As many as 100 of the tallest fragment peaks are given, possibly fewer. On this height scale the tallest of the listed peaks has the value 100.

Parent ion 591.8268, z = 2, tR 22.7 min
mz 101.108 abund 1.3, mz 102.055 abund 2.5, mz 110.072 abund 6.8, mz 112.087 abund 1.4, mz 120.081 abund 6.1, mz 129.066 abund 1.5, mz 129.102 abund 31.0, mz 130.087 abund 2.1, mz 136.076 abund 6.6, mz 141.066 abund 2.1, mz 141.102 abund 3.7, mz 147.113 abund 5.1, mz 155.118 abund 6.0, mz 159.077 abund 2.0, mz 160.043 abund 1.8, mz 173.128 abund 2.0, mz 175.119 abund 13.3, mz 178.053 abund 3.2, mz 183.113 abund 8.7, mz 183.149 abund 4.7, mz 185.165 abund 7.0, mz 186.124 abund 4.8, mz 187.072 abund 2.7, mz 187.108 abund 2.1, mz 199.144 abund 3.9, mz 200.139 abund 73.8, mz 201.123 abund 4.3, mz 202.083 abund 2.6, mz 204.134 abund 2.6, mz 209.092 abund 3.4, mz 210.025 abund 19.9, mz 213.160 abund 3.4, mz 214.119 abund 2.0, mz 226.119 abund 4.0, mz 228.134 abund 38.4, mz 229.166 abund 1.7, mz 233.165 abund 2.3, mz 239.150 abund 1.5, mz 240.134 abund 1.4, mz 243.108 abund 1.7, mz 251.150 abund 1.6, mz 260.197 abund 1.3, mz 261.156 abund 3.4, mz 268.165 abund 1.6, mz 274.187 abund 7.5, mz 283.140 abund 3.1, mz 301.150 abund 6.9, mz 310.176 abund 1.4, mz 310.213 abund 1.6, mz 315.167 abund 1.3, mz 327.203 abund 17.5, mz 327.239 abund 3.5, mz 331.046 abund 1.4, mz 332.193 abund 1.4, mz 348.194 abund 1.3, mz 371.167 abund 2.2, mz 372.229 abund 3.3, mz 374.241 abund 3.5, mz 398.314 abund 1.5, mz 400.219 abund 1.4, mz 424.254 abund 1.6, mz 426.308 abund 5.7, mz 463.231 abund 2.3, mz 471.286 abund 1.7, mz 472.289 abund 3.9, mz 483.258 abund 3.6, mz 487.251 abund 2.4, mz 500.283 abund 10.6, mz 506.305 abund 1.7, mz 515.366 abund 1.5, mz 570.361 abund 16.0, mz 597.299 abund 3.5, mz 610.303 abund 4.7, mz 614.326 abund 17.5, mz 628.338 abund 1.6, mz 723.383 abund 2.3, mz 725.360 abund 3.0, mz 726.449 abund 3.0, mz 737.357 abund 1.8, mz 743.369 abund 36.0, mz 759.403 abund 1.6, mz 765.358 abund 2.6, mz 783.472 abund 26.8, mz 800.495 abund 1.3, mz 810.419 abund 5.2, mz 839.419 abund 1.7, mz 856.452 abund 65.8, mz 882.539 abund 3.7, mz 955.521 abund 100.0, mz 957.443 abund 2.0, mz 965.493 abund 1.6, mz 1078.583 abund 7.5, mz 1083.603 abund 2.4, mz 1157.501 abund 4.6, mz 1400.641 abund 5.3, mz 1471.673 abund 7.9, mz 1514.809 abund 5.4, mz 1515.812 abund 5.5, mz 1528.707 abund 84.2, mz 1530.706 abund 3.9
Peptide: NIVIENPEVR
Estimated probability: 0.99
Competing matches: none in contention
Calculated monoisotopic mass: 1181.6404 Da | Mass error: -1.2 ppm | Intensity explained: 49% | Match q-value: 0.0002 | Protein match: Adenylyl cyclase-associated protein (ACA1_296920, L8HMG4) | Measured neutral mass: 1181.639 Da
Identified fragments: [(175.119, "y1+ +R"), (274.187, "y2+ +V"), (500.283, "y4+ +PE"), (614.326, "y5+ +N"), (743.369, "y6+ +E"), (856.452, "y7+ +I"), (955.521, "y8+ +V"), (228.134, "b2+ +NI"), (327.203, "b3+ +V"), (483.258, "y4-NH3+"), (597.299, "y5-NH3+"), (725.360, "y6-H2O+"), (839.419, "y7-NH3+"), (310.176, "b3-NH3+"), (200.139, "a2+"), (185.165, "IV-CO internal"), (213.160, "IV internal"), (102.055, "Imm-E"), (112.087, "Imm-R-NH3")]
Probable second peptide in the scan: ADGQSLFMQGK [z=2] - y1+ 147.113, b2+ 187.072, y2+ 204.134, y3+ 332.193, y4+ 463.231, y5+ 610.303, y6+ 723.383, y7+ 810.419

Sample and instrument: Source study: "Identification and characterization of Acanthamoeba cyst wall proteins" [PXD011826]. In terms of species, the sample is from Acanthamoeba castellanii str. Neff. Proteomic identification of cyst wall proteins of Acanthamoeba castellanii from purified mature cyst walls. Biological replicates were digested in solution or in gel with trypsin or chymotrypsin and analysed by LC-MS/MS to identify lectin families. Cleaved with trypsin.